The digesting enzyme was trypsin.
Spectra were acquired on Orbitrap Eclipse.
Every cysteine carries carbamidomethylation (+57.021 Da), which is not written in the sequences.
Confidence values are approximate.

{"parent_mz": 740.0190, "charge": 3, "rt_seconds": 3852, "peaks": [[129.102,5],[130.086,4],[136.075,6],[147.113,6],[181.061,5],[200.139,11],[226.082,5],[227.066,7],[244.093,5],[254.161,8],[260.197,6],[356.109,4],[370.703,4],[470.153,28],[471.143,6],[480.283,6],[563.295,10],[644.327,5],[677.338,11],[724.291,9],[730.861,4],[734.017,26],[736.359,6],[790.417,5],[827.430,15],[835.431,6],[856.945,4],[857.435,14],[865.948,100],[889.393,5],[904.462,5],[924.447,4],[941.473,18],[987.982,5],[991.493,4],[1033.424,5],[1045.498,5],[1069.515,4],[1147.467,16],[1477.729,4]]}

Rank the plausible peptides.
QDEDPRPPDNLNSPYGYLK (very strong, 99%)

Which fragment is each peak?
y15^2+ (865.948), b4-H2O (470.153), p-H2O^3+ (734.017), y8 (941.473), b10-NH3 (1147.467), y7 (827.430), y15-NH3^2+ (857.435), int(PRPPDN) (677.338), int(PRPPD) (563.295), b6-NH3 (724.291), int(PR) (254.161), b2-NH3 (227.066), y2 (260.197), y4 (480.283), Y immonium (136.075), y1 (147.113), b2-H2O (226.082), y17^2+ (987.982), y18^2+ (1045.498), y1-H2O (129.102), b9-NH3 (1033.424), b2 (244.093), b16-H2O^2+ (889.393), y13 (1477.729), y6^2+ (370.703), b3-NH3 (356.109), y13-NH3^2+ (730.861), y15-H2O^2+ (856.945), y1-NH3 (130.086), y8-NH3 (924.447)

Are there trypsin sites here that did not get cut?
The peptide contains none.

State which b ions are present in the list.
b2.

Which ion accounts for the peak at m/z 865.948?
That peak, m/z 865.948, is y15^2+: the last 15 residues (PRPPDNLNSPYGYLK), charge 2+.